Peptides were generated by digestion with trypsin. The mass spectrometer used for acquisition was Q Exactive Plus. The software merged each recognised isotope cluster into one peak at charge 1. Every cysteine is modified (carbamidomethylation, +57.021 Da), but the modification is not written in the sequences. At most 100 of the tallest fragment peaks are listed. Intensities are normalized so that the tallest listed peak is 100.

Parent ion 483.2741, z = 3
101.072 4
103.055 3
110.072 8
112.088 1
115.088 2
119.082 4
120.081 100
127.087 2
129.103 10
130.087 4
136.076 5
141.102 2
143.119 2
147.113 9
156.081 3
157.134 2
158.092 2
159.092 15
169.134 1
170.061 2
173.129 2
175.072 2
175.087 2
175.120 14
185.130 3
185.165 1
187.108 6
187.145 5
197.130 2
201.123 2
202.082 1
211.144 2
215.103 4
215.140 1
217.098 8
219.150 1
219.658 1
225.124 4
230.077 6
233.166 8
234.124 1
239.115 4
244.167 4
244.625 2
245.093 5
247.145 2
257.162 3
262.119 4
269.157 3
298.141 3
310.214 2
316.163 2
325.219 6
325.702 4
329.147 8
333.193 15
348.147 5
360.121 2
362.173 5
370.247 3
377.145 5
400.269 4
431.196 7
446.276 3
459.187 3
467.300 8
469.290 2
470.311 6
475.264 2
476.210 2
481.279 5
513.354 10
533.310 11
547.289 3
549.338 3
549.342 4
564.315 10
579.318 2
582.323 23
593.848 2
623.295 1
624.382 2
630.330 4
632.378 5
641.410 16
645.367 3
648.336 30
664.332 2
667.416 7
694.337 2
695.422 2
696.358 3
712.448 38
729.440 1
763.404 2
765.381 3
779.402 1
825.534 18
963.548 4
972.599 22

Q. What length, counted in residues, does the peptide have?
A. A total of 12 residues.

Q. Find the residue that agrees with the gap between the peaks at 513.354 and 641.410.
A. Taking the difference yields 128.056, in agreement with glutamine (Q), residue mass 128.059.

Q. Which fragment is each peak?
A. y1 147.113 | y2 244.167 | y3 400.269 | y4 513.354 | y5 641.410 | y6 712.448 | y7 825.534 | y8 972.599 | y10^2+ 593.848 | b2 262.119 | b3 377.145 | b4 476.210 | y1-18 129.103 | y1-17 130.087 | y5-17 624.382 | y6-17 695.422 | b2-17 245.093 | b3-17 360.121 | b4-17 459.187 | a2 234.124 | internal-LA-28 157.134 | internal-LA 185.130 | internal-DV-28 187.108 | internal-ND-28 202.082 | internal-DV 215.103 | internal-VF-28 219.150 | internal-ND 230.077 | internal-VF 247.145 | internal-NDV 329.147 | internal-DVF 362.173 | internal-AQLR 469.290 | imm(Q) 101.072 | imm(R-17) 112.088 | imm(F) 120.081

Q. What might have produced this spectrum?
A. FNDVFLAQLRPK
Confidence: confident, 99%

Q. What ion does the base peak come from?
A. You are looking at imm(F) at m/z 120.081, which corresponds to the immonium ion of phenylalanine.

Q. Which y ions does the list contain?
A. y1, y2, y3, y4, y5, y6, y7, y8 and y10.

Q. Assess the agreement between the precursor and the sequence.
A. theoretical_mz=483.2734; error=+1.5 ppm.